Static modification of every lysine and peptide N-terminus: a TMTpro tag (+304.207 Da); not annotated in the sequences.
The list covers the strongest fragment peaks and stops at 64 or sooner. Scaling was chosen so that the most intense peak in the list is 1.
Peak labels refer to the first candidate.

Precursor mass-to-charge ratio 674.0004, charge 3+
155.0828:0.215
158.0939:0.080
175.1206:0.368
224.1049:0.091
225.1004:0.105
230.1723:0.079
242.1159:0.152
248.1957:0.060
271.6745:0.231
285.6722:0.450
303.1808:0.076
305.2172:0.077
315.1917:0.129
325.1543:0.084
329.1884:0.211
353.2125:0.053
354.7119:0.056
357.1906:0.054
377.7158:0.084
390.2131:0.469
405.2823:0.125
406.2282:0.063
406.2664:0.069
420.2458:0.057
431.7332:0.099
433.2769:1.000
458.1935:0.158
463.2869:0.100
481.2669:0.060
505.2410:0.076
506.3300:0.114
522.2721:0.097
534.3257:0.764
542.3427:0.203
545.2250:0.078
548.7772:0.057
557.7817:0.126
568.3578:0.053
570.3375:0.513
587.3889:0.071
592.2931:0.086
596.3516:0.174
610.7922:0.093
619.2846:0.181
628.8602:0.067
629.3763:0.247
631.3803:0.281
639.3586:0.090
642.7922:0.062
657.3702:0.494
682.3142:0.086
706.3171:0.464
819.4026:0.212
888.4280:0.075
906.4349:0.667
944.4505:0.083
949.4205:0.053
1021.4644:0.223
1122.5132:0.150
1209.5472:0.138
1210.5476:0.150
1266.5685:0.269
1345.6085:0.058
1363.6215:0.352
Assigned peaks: int PG at 155.0828 | y1-NH3 at 158.0939 | y1 at 175.1206 | int SPG-H2O at 224.1049 | int HS at 225.1004 | int SPG at 242.1159 | b2^2 at 285.6722 | y2 at 303.1808 | whole tag at 305.2172 | b3^2 at 329.1884 | b4^2 at 377.7158 | y3 at 390.2131 | a1 at 405.2823 | b5^2 at 406.2282 | b1 at 433.2769 | int PGSTD at 458.1935 | y4 at 505.2410 | a2 at 542.3427 | int PGSTDS at 545.2250 | b8-H2O^2 at 548.7772 | b8^2 at 557.7817 | b2 at 570.3375 | b9-H2O^2 at 592.2931 | y5 at 619.2846 | a3 at 629.3763 | b3-H2O at 639.3586 | b3 at 657.3702 | y13^2 at 682.3142 | y6 at 706.3171 | y7 at 819.4026 | y8-H2O at 888.4280 | y8 at 906.4349 | y9 at 1021.4644 | y10 at 1122.5132 | y11 at 1209.5472 | y11+i at 1210.5476 | y12 at 1266.5685 | y13-H2O at 1345.6085 | y13 at 1363.6215
Suggested sequence: QHSPGSTDSLSNDSQR (confidence 99%)
Mods: only the fixed ones
Molecular formula: C74[13C]7H131N25[15N]2O33
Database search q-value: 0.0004
Protein: Protein CBFA2T2 (Cbfa2t2, O70374)

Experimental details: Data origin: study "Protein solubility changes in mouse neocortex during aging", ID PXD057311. The sample originates from Mus musculus. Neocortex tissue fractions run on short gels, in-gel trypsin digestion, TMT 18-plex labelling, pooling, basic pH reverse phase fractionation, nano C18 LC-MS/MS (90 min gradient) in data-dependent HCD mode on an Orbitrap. The sample: run type: fraction series; material: neocortex; fraction: basic pH fraction 30. Peptides were produced with trypsin as the protease. Recorded with HCD fragmentation (instrument: Orbitrap Exploris 480).